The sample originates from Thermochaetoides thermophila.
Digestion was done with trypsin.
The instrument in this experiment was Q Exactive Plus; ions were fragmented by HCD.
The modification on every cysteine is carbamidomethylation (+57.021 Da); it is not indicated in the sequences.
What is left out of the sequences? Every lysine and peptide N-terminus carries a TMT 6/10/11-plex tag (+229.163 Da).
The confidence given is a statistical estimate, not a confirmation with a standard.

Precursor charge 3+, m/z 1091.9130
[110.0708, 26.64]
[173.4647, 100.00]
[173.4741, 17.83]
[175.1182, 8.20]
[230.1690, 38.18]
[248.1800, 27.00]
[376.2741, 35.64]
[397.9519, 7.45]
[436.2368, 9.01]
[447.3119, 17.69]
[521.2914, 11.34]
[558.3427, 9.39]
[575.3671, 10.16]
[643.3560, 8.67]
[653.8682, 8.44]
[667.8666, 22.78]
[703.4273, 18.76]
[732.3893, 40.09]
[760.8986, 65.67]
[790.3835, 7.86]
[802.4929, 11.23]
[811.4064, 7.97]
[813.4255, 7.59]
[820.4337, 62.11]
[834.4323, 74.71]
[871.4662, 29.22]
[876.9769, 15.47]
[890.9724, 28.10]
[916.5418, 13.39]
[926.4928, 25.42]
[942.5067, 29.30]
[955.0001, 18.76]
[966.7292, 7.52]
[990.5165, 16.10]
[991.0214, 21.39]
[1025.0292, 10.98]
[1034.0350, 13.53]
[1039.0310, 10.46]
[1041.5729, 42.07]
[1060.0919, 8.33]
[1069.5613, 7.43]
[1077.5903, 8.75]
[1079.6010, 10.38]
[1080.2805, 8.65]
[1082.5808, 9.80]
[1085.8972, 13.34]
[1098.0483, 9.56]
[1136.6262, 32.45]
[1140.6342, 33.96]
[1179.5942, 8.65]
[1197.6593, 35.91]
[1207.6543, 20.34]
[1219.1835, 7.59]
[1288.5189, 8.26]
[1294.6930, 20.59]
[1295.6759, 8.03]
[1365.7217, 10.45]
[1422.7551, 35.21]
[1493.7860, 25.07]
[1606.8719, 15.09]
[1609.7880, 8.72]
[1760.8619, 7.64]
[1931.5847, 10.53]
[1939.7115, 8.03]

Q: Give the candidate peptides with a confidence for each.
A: GPTASLDAVVGHEGFLAGASAGYNVQQAK (95%)

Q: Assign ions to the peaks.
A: 376.2741 y1; 447.3119 y2; 575.3671 y3; 703.4273 y4; 802.4929 y5; 916.5418 y6; 1079.6010 y7; 1136.6262 y8; 1207.6543 y9; 1294.6930 y10; 1365.7217 y11; 1422.7551 y12; 1493.7860 y13; 1606.8719 y14; 1039.0310 y18^2; 643.3560 b5; 871.4662 b7; 942.5067 b8; 1041.5729 b9; 1140.6342 b10; 1197.6593 b11; 667.8666 b12^2; 732.3893 b13^2; 760.8986 b14^2; 834.4323 b15^2; 890.9724 b16^2; 926.4928 b17^2; 955.0001 b18^2; 990.5165 b19^2; 1034.0350 b20^2; 1069.5613 b21^2; 1098.0483 b22^2; 1179.5942 b23^2; 558.3427 y3-NH3; 1025.0292 b20-H2O^2; 1085.8972 precursor-H2O^3; 110.0708 imm. H; 230.1690 whole tag; 991.0214 b19^2 iso1

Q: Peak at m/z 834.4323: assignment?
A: The peak at m/z 834.4323 is the ion b15^2, which here means the first 15 residues (GPTASLDAVVGHEGF), charge 2+.